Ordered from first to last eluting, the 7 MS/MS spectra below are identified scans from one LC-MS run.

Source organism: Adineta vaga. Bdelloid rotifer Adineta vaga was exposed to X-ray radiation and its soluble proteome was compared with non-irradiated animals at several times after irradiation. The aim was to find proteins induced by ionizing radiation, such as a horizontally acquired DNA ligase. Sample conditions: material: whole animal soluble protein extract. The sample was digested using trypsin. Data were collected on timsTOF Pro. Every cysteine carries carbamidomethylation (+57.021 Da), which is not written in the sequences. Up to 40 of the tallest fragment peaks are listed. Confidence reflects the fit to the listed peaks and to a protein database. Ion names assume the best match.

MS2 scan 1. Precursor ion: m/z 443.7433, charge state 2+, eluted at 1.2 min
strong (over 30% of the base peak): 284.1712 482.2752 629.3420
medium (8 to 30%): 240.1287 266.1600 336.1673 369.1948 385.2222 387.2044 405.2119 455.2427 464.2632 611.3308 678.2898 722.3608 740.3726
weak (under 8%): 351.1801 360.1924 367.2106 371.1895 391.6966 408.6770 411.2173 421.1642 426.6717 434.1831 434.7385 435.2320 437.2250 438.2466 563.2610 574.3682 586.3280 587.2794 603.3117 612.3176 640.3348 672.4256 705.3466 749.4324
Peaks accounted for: y2 +HK 284.1712, y3 +T 385.2222, y4 +P 482.2752, y5 +F 629.3420, b3 +EKF 405.2119, b5 +PT 603.3117, b6 +H 740.3726, y2-H2O 266.1600, y3-H2O 367.2106, y4-H2O 464.2632, y5-H2O 611.3308, y5-NH3 612.3176, b3-H2O 387.2044, b6-H2O 722.3608, prec-H2O²⁺ 434.7385, prec-NH3²⁺ 435.2320, internal-PTH 336.1673
Ranked matches:
#1 EKFPTHK (secure)
Modified residues: none | Share of listed intensity explained: 70% | Precursor neutral mass: 885.472 Da

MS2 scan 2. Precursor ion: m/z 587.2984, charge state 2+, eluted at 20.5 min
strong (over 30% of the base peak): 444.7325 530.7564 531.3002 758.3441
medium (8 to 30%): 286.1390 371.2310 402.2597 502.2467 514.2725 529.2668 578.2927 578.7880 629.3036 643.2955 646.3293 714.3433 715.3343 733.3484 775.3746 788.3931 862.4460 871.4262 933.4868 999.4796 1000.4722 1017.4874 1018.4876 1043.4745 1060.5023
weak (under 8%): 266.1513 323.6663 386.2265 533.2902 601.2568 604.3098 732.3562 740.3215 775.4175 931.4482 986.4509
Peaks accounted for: y3 +ARR 402.2597, y4 +E 531.3002, y5 +D 646.3293, y5²⁺ 323.6663, y6 +E 775.3746, y7²⁺ +L 444.7325, y8²⁺ +D 502.2467, y9 +G 1060.5023, y9²⁺ 530.7564, b3 +LGD 286.1390, b6 +LED 643.2955, b9 +EAR 999.4796, y4-NH3 514.2725, y5-NH3 629.3036, y6-NH3 758.3441, y7-NH3 871.4262, y8-NH3 986.4509, y9-NH3 1043.4745, prec-H2O²⁺ 578.2927, prec-NH3²⁺ 578.7880
Ranked matches:
#1 LGDLEDEARR (secure)
Modified residues: none | Share of listed intensity explained: 71% | Precursor neutral mass: 1172.582 Da

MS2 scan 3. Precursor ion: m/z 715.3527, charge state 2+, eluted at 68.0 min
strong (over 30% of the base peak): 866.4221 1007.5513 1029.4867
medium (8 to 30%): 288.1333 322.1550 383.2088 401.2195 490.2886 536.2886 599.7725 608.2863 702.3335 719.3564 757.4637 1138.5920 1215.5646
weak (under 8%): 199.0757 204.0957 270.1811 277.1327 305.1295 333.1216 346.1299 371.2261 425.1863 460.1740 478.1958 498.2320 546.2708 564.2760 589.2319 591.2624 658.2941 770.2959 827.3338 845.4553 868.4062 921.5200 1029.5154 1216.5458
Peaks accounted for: y4 490.2886, y6 +ND 719.3564, y7 +F 866.4221, y8 +Y 1029.4867, y9 +W 1215.5646, y9²⁺ 608.2863, b3 +LTW 401.2195, b4 +Y 564.2760, y3-H2O 371.2261, y6-NH3 702.3335, y9-NH3²⁺ 599.7725, b3-H2O 383.2088, b4-H2O 546.2708, a4 536.2886, internal-TW 288.1333, internal-FNDT 478.1958
Ranked matches:
#1 LTWYFNDTEIK (secure)
Modified residues: none | Share of listed intensity explained: 65% | Precursor neutral mass: 1428.691 Da

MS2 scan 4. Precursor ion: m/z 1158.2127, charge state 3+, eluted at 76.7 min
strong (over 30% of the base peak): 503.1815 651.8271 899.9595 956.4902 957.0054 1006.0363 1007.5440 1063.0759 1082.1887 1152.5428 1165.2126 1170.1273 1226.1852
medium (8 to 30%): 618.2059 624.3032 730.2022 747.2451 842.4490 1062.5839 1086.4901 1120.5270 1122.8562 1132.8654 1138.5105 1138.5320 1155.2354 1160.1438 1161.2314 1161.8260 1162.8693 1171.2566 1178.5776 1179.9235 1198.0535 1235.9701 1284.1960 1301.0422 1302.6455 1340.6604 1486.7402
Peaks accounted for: y12 1302.6455, y12²⁺ 651.8271, y16²⁺ 842.4490, y17²⁺ +D 899.9595, y18²⁺ +L 956.4902, y19²⁺ +V 1006.0363, y20²⁺ +I 1062.5839, y23²⁺ +IDV 1226.1852, b5 503.1815, b6 +D 618.2059, b7 +E 747.2451, prec-NH3³⁺ 1152.5428
Ranked matches:
#1 NDSGEDECDIDVIVLDKPGVPEGPLETTETTK (probable)
Modified residues: only the fixed ones | Share of listed intensity explained: 38% | Precursor neutral mass: 3471.616 Da

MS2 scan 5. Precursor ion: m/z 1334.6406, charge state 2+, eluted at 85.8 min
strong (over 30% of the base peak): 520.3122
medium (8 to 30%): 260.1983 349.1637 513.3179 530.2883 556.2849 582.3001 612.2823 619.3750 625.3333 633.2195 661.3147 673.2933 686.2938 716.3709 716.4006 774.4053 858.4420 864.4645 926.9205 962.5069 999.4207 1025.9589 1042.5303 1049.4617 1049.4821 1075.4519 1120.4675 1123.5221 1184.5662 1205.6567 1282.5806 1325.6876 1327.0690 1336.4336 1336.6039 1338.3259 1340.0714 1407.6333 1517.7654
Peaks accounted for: y2 +IK 260.1983, y4 +PY 520.3122, y5 +V 619.3750, y8 +VED 962.5069, b5 530.2883, b6 +M 661.3147, b7 +L 774.4053, y6-H2O 716.4006, y22-NH3²⁺ 1282.5806
Ranked matches:
#1 SLTLDMLCEDLEGNDVEDVPYIK (probable)
Modified residues: only the fixed ones | Share of listed intensity explained: 37% | Precursor neutral mass: 2667.267 Da

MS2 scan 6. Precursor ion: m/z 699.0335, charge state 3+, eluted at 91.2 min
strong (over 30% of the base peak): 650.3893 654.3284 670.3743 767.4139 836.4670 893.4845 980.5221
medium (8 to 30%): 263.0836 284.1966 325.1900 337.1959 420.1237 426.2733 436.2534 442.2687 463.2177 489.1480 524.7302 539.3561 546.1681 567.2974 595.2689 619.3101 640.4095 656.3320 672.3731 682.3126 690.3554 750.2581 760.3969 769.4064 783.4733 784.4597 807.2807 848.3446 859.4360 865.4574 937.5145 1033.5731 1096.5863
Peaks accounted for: y4 436.2534, y5 +M 567.2974, y6 +S 654.3284, y7 +L 767.4139, y9 +GI 937.5145, b4 442.2687, b6 +LD 670.3743, b7 +L 783.4733, y12-H2O²⁺ 619.3101, b3-H2O 325.1900, b13-NH3²⁺ 656.3320, internal-GIL 284.1966
Ranked matches:
#1 DKVVLDLGCGTGILSMFAAK (probable)
Modified residues: only the fixed ones | Share of listed intensity explained: 33% | Precursor neutral mass: 2094.079 Da

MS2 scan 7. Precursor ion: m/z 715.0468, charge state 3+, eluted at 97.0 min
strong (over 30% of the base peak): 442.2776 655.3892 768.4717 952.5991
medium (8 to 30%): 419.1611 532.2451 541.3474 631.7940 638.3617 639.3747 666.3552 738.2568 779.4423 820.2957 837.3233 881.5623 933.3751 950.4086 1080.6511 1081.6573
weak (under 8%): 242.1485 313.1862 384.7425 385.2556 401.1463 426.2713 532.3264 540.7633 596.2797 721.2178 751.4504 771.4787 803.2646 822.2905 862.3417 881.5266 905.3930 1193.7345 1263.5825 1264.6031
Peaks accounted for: y3 +PLR 385.2556, y4 +G 442.2776, y5 +V 541.3474, y6 +N 655.3892, y7 +I 768.4717, y7²⁺ 384.7425, y8 +L 881.5623, y9 +A 952.5991, y10 +Q 1080.6511, y11 +L 1193.7345, b6 738.2568, b7 +V 837.3233, b8 +I 950.4086, y6-NH3 638.3617, y7-NH3 751.4504, y10-NH3²⁺ 532.3264, b6-NH3 721.2178, b7-NH3 820.2957, b8-NH3 933.3751, internal-LQ 242.1485, internal-LQA 313.1862, internal-ILQA 426.2713
Ranked matches:
#1 ANDYCNVILQALINVGPLR (secure)
Modified residues: only the fixed ones | Share of listed intensity explained: 75% | Precursor neutral mass: 2142.119 Da